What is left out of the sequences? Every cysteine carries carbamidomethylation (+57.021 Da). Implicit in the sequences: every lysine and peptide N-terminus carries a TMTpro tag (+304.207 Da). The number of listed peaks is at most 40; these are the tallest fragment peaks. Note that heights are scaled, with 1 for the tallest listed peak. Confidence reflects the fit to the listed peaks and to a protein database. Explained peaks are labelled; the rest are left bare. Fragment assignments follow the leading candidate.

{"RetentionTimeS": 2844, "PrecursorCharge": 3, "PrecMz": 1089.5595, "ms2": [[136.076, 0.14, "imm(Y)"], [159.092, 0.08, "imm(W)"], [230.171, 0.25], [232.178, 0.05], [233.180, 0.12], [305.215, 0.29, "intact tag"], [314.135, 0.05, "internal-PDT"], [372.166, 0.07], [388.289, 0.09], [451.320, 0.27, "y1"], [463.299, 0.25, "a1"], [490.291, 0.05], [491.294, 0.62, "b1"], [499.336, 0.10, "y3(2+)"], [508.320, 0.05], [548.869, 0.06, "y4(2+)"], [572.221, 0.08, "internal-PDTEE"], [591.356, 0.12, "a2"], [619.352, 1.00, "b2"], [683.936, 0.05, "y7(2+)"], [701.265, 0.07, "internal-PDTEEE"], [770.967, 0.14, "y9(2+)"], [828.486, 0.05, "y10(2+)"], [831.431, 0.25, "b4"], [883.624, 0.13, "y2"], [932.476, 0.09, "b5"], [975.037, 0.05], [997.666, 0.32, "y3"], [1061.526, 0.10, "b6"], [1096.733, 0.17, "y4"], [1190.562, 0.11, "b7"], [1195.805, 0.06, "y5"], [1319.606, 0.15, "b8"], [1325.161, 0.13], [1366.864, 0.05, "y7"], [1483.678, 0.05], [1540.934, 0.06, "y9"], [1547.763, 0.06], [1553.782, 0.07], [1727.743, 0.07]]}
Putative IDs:
1) WQPDTEEEYEDSSGNVVNKK | 0.99
Calculated mass: 3265.6561 Da | Backbone bonds with an ion: 15 of 19 | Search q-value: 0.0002 | Protein: Splicing factor 3A subunit 3 (SF3A3, Q12874) | Position in protein: 471-490 | Organism: Homo sapiens | Measured neutral mass: 3265.657 Da | Residues whose order the peaks leave open: P3-D4, Y9-E10, G14-N15

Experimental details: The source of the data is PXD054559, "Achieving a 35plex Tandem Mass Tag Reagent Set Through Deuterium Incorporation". The sample comes from Homo sapiens. The digest was prepared with trypsin. Precursor fragmentation: HCD.